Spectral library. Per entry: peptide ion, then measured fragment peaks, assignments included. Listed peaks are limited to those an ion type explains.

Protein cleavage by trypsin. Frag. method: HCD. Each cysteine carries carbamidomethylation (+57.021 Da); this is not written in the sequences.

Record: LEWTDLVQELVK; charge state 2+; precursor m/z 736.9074
102.056[97] "immonium E", 129.102[92] "y1-H2O", 130.086[92] "y1-NH3", 147.113[165] "y1", 159.092[999] "immonium W", 215.139[469] "a2", 228.134[49] "internal VQ", 243.134[335] "b2"
246.181[109] "y2", 258.109[56] "internal QE", 260.140[62] "internal WT-CO", 288.135[103] "internal WT", 330.167[58] "internal TDL", 357.176[54] "internal VQE", 359.265[58] "y3", 371.192[77] "internal QEL"
403.163[77] "internal WTD", 429.218[43] "b3", 488.311[95] "y4", 599.341[48] "y5-NH3", 616.369[178] "y5", 715.434[155] "y6", 828.521[136] "y7", 943.546[255] "y8"
1044.594[280] "y9", 1230.679[145] "y10"
Confidence: confident, 99%

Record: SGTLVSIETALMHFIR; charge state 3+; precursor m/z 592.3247
173.129[999] "internal SI-CO", 175.119[473] "y1", 183.113[245] "internal SI-H2O", 187.144[633] "internal TL-CO", 197.130[252] "internal TL-H2O", 201.124[498] "internal SI", 215.139[532] "internal TL", 228.099[723] "b3-H2O"
246.109[855] "b3", 341.182[355] "b4-H2O", 444.250[253] "y7^2", 494.773[396] "y8^2", 550.293[246] "y9-H2O^2", 559.296[256] "y9^2", 572.335[563] "y4", 615.840[296] "y10^2"
659.354[411] "y11^2", 703.368[955] "y5", 816.455[872] "y6", 887.488[419] "y7", 988.545[965] "y8", 1117.586[865] "y9"
Confidence: confident, 99%

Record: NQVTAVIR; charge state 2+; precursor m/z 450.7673
72.082[387] "immonium V", 74.061[152] "immonium T", 84.045[126] "immonium Q-NH3", 86.097[877] "immonium L/I", 87.056[463] "a1", 175.119[367] "y1", 225.098[82] "b2-H2O", 226.082[390] "b2-NH3"
243.109[637] "b2", 271.176[90] "y2-NH3", 288.203[119] "y2", 342.177[105] "b3", 384.739[98] "y7-H2O^2", 387.271[190] "y3", 458.309[269] "y4", 559.357[999] "y5"
658.425[806] "y6"
Confidence: confident, 99%

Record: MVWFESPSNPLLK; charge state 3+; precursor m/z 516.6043
120.081[829] "immonium F", 129.103[325] "y1-H2O", 130.087[218] "y1-NH3", 147.113[421] "y1", 159.092[999] "immonium W", 183.149[156] "internal PL-CO", 185.093[154] "internal SP", 203.122[811] "a2"
211.144[225] "internal PL", 231.117[274] "b2", 260.197[321] "y2", 277.118[177] "internal FE", 299.136[257] "internal PSN", 306.159[327] "internal WF-CO", 334.156[229] "internal WF", 376.223[182] "y7-NH3^2"
384.735[393] "y7^2", 417.196[411] "b3", 463.199[188] "internal WFE", 470.334[699] "y4", 584.375[200] "y5", 671.410[422] "y6", 768.462[580] "y7"
Confidence: confident, 99%

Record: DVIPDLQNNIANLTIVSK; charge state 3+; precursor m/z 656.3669
147.113[172] "y1", 186.088[77] "internal AN", 187.108[999] "a2", 200.140[82] "internal NI-CO", 213.087[350] "internal PD", 215.103[785] "b2", 215.139[93] "y4-NH3^2", 228.135[102] "internal NI"
234.145[289] "y2", 326.171[260] "internal IPD", 328.187[130] "b3", 333.214[296] "y3", 446.296[116] "y4", 454.231[220] "internal PDLQ", 547.347[133] "y5", 568.275[108] "internal PDLQN"
660.428[86] "y6", 682.317[266] "internal PDLQNN", 774.475[208] "y7", 820.453[119] "y15^2", 845.512[719] "y8", 958.592[117] "y9", 1186.673[122] "y11"
Confidence: confident, 99%